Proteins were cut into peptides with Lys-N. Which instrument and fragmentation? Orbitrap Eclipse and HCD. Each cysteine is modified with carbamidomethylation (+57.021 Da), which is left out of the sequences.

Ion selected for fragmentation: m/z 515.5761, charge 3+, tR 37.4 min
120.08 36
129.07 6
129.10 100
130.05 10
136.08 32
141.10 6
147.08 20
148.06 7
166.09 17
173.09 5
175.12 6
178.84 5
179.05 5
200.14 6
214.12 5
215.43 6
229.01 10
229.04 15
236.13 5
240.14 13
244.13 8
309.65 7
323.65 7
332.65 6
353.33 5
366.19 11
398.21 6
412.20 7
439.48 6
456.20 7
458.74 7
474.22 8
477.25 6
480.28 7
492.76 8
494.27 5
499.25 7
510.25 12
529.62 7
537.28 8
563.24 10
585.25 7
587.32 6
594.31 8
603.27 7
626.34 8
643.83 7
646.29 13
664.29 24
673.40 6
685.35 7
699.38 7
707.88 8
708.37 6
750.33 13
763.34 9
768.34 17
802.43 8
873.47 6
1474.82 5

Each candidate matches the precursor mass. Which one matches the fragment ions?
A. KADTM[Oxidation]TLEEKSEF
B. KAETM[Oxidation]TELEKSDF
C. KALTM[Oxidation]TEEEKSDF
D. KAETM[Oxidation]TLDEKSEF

It's A: KADTM[Oxidation]TLEEKSEF. Matched b and y ions per candidate: 7 for A, 2 for B, 2 for C and 3 for D.

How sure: firm, 99%
Ions assigned: immonium F 120.08, b6 664.29, y6 768.34, y1 166.09, y6-H2O 750.33, b6-H2O 646.29, y4 510.25, b5 563.24, internal-EEKS 474.22, b6-H2O²⁺ 323.65, b4-H2O 398.21, b6²⁺ 332.65, b2 200.14